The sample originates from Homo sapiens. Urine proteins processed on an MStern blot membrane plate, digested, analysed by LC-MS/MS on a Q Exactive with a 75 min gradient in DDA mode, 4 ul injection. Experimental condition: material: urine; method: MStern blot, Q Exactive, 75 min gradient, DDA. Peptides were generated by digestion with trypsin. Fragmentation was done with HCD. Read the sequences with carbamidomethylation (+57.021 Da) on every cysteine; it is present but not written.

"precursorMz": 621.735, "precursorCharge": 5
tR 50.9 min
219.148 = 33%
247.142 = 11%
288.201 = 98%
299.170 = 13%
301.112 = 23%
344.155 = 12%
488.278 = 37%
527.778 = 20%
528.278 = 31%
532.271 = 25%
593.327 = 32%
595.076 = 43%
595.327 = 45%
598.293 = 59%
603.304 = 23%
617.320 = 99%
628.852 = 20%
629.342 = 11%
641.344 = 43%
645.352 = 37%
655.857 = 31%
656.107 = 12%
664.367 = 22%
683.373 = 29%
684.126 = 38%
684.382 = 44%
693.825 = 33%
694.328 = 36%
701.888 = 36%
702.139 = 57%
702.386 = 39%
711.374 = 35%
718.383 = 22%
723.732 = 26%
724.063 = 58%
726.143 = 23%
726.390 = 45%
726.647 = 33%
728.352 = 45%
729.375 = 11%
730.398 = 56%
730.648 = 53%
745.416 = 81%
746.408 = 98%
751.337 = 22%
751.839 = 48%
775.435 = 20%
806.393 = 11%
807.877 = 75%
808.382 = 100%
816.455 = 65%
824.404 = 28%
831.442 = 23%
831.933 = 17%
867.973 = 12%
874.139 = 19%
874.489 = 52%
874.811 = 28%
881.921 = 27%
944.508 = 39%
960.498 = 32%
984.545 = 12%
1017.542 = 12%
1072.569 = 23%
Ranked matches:
  GENALKDAHSKRVELEAALQQAKEELAR - 0.99
Modifications: none
Intensity explained: 32%
Bonds covered: 14 of 27
Source protein: Keratin, type II cytoskeletal 4 (KRT4, P19013)
Location: 390-417
Taxon: Homo sapiens
Neutral mass: 3103.639 Da
Order not shown by the fragments: G1-N3, A4-L5, A8-H9, S10-E16, E25-R28
Peak labels:
299.170	int(NAL)
301.112	b3
488.278	y4
527.778	y9-H2O^2
528.278	y9-NH3^2
593.327	y10^2
617.320	y5
628.852	y11^2
655.857	y12-NH3^2
664.367	y12^2
723.732	y19^3
724.063	y19^3 M+1
728.352	b7
745.416	y6
816.455	y7
831.442	y22^3
874.139	y23^3
944.508	y8
960.498	b18^2
1072.569	y9